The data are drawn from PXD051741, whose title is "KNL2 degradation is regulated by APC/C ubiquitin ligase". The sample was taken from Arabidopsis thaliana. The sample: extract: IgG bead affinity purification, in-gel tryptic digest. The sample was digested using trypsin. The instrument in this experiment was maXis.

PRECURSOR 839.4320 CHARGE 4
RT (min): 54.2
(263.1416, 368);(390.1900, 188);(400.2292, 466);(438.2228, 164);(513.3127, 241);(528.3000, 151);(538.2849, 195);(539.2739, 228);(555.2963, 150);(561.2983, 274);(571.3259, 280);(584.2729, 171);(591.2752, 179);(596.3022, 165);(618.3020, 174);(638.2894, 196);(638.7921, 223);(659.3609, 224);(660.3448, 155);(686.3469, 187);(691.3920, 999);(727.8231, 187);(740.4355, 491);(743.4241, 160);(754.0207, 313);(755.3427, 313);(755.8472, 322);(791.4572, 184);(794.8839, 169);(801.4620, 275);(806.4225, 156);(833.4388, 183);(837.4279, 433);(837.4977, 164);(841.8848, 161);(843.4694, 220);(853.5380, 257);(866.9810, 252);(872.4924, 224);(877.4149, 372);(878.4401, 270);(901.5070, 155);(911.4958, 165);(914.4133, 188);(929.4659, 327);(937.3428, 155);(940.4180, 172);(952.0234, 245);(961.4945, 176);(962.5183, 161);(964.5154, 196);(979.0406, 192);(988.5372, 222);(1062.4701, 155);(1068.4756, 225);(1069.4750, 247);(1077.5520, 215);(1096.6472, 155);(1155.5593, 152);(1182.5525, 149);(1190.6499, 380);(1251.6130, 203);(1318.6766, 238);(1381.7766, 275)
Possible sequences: {"YIDHGAPADQLAEAGLMPSHIAATALNLIGAPR": 0.90}
Modifications: none; Elemental formula: C148H236N42O45S; Error: -6.0 ppm; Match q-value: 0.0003; Measured neutral mass: 3353.699 Da; Residues the ladder does not order: Y1-D3, H4-D9, A12-A14, P18-A22, A23-A25, N27-L28, G30-R33
Ions assigned: 400.23 = y(4) | 513.31 = y(5) | 591.28 = b(11) 2+ | 596.30 = int PADQLA | 740.44 = y(7) | 755.34 = b(15) 2+ | 755.85 = b(15) 2+ iso1 | 801.46 = y(16) 2+ | 853.54 = y(8) | 866.98 = y(17) 2+ | 877.41 = b(17) 2+ | 940.42 = b(9) | 952.02 = y(19) 2+ | 979.04 = y(20)-NH3 2+ | 988.54 = y(30) 3+ | 1068.48 = b(10) | 1069.48 = b(10) iso1 | 1096.65 = y(11) | 1251.61 = b(25) 2+